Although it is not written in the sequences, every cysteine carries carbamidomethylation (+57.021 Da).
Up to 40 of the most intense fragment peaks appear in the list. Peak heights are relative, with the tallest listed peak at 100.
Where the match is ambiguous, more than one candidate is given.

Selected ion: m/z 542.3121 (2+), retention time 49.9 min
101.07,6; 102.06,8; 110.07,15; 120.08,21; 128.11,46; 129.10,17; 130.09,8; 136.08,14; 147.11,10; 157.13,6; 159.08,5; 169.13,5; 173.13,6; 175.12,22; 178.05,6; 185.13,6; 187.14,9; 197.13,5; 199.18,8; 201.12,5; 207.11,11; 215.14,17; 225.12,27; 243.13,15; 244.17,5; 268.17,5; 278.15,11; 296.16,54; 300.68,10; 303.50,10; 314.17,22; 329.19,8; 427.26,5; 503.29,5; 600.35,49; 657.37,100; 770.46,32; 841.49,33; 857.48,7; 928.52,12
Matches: {"(ac)-LSALGPGGLTR": "probable"}
Mods: acetylation on the N-terminus
Formula: C47H82N14O15
Precursor error: +1.1 ppm
Backbone bonds with an ion: 7 of 10
Peak assignments:
- 657.37: y7
- 296.16: b3-18
- 600.35: y6
- 128.11: a1
- 841.49: y9
- 770.46: y8
- 225.12: b2-18
- 314.17: b3
- 175.12: y1
- 215.14: a2
- 243.13: b2
- 928.52: y10
- 300.68: y6^2
- 329.19: y7^2
- 157.13: int. AL-28
- 185.13: int. AL
- 268.17: int. LGP
- 427.26: b4
- 503.29: y5
- 159.08: int. SA

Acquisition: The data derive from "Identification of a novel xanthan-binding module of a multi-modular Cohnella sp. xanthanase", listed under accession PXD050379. Species of origin: Cohnella sp. Sample conditions: strain: 56 VKM B-36720; genome: JAZDQE000000000; material: culture supernatant (secretome); extract: in-gel tryptic digest. enzyme=trypsin. Spectra were recorded on Q Exactive HF using HCD fragmentation.